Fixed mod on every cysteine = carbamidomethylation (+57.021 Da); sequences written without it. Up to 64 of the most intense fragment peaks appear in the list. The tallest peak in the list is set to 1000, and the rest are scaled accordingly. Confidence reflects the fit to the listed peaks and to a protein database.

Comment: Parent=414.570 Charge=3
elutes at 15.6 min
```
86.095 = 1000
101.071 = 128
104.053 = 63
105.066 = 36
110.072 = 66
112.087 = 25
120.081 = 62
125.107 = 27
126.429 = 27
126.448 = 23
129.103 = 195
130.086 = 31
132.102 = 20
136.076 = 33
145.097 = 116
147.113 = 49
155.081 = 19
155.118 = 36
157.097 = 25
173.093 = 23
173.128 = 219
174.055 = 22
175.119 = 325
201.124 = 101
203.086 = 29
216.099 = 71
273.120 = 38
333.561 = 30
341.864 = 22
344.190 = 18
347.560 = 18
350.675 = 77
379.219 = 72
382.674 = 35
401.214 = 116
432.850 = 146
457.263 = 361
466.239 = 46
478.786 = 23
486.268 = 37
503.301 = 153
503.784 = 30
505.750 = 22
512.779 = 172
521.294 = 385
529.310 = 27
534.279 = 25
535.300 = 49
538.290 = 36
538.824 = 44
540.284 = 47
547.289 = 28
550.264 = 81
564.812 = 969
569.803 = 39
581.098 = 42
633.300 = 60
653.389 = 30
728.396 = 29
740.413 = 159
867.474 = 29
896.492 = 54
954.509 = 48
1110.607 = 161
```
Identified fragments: {"imm. L/I": 86.095, "y10++": 564.812, "y9++": 521.294, "y8++": 457.263, "y1+": 175.119, "a2+": 173.128, "GV-CO internal": 129.103, "y9-NH3++": 512.779, "y10-H2O+": 1110.607, "imm. Q": 101.071, "y3+": 401.214, "b2+": 201.124, "y6++": 379.219, "SQ internal": 216.099, "y8-NH3+": 896.492, "y4-NH3+": 540.284, "SQG internal": 273.120, "GV internal": 157.097, "imm. R-NH3": 112.087}
Leading candidate: LSQGVSIRPER, very strong
Calculated mass: 1240.6888 Da | Share of listed intensity explained: 68% | Bond coverage: 6 of 10 | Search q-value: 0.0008 | Protein: AP-2 complex subunit alpha (SMACR_09495, A0A8S8ZK12) | Residues: 961-971

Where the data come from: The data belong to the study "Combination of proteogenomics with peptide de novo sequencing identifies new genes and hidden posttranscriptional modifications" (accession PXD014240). The specimen is from Sordaria macrospora. The sample: strain: R19027 (wild type); genotype: wild type; genome: PRJNA391581; material: mycelium; time: 7 days; medium: BMM liquid medium; method: trypsin digestion, pH 8. Protease: trypsin.